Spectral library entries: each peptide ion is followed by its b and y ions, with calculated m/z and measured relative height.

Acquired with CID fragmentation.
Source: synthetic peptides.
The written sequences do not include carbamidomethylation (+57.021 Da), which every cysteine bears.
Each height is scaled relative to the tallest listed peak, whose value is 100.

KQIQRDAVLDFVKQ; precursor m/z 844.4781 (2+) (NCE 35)
257.1608 1 <b2>
275.1714 10 <y2>
370.2449 1 <b3>
374.2398 4 <y3>
470.2722 3 <b8++>
498.3035 2 <b4>
521.3082 19 <y4>
526.8142 5 <b9++>
584.3276 20 <b10++>
595.8300 1 <y10++>
636.3351 13 <y5>
654.4045 12 <b5>
657.8619 28 <b11++>
659.8593 2 <y11++>
707.3961 90 <b12++>
716.4014 5 <y12++>
749.4192 14 <y6>
769.4315 20 <b6>
771.4435 100 <b13++>
780.4307 28 <y13++>
919.5247 13 <y8>
939.5370 27 <b8>
1034.5516 8 <y9>
1052.6211 26 <b9>
1167.6481 63 <b10>
1190.6528 2 <y10>
1314.7164 15 <b11>
1318.7114 3 <y11>
1413.7849 39 <b12>
1431.7954 2 <y12>
1541.8799 3 <b13>

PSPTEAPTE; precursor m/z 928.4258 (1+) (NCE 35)
346.1609 8 <y3>
383.1925 3 <b4>
417.1980 10 <y4>
512.2351 12 <b5>
546.2406 2 <y5>
583.2722 100 <b6>
680.3250 4 <b7>
744.3410 74 <y7>
781.3727 13 <b8>
831.3730 3 <y8>

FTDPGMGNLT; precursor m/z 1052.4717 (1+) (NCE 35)
535.2545 2 <y5>
592.2759 2 <y6>
649.2650 15 <b6>
689.3287 93 <y7>
706.2865 8 <b7>
804.3557 22 <y8>
820.3294 24 <b8>
905.4033 2 <y9>
933.4135 100 <b9>

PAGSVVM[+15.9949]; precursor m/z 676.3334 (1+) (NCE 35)
226.1186 14 <b3>
265.1216 5 <y2>
313.1506 12 <b4>
364.1901 2 <y3>
412.2191 42 <b5>
451.2221 1 <y4>
508.2436 5 <y5>
511.2875 100 <b6>
579.2807 3 <y6>

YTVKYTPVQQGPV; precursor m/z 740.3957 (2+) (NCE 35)
215.1390 3 <y2>
265.1183 1 <b2>
272.1605 8 <y3>
364.1867 1 <b3>
378.7000 1 <b6++>
400.2191 8 <y4>
427.2263 1 <b7++>
476.7606 2 <b8++>
492.2816 7 <b4>
528.2776 18 <y5>
540.7899 3 <b9++>
604.8192 6 <b10++>
608.3402 12 <y11++>
627.3461 4 <y6>
633.3299 9 <b11++>
655.3450 13 <b5>
658.8641 5 <y12++>
681.8563 28 <b12++>
724.3988 100 <y7>
756.3926 84 <b6>
825.4465 14 <y8>
853.4454 4 <b7>
952.5139 36 <b8>
988.5098 9 <y9>
1080.5724 27 <b9>
1116.6047 8 <y10>
1208.6310 25 <b10>
1215.6732 3 <y11>
1265.6525 21 <b11>

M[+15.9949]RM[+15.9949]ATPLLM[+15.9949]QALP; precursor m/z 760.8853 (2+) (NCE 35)
611.2931 2 <b10++>
623.2640 5 <b5>
646.8116 30 <b11++>
703.3536 100 <b12++>
898.5067 3 <y8>
946.4849 2 <b8>
1292.6160 1 <b11>